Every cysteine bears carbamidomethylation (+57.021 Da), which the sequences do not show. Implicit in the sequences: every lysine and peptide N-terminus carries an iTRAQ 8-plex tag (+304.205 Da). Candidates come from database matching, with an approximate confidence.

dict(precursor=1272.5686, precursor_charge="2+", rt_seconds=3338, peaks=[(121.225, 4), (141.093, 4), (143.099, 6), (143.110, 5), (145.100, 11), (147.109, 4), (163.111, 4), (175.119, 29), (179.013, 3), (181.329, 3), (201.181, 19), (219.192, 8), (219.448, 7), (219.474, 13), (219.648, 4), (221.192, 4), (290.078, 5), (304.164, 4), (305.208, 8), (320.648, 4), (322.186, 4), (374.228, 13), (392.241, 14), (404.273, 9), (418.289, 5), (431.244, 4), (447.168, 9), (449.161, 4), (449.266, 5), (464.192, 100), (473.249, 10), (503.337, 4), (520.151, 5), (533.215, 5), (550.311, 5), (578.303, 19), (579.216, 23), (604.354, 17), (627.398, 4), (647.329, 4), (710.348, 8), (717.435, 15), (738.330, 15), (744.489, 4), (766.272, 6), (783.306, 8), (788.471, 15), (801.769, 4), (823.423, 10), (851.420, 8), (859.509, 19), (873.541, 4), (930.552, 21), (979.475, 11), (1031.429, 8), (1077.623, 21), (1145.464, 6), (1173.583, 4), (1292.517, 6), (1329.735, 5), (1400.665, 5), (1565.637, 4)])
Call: SGECIQCLFNTFGFN[Deamidated]CER (confident, 99%)
Modifications: deamidation on N15 | Chemical formula: C101[13C]7H162N29[15N]O35S3 | Error: +1.6 ppm | Bonds covered: 14 of 17 | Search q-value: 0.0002 | From protein: Laminin subunit beta-1 (C7M84_007646, A0A423TBN1) | Protein positions: 853-870 | Observed mass: 2543.123 Da | Order taken from the database: C7-L8, T11-F12, G13-F14
Fragment assignments:
175.119  y1
290.078  internal-EC
304.164  y2
392.241  b1
447.168  y3-NH3
449.266  b2
464.192  y3
550.311  a3
578.303  b3
579.216  y4
738.330  b4
766.272  y6-NH3
783.306  y6
823.423  a5
851.420  b5
979.475  b6
1031.429  y8
1145.464  y9
1292.517  y10
1565.637  y12

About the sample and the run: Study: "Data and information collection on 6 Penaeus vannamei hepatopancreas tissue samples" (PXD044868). The sample was taken from Penaeus vannamei. The sample: material: hepatopancreas; treatment: white spot syndrome virus infection; time: 12 h post infection. Proteins were cut into peptides with trypsin. The instrument used was Q Exactive HF.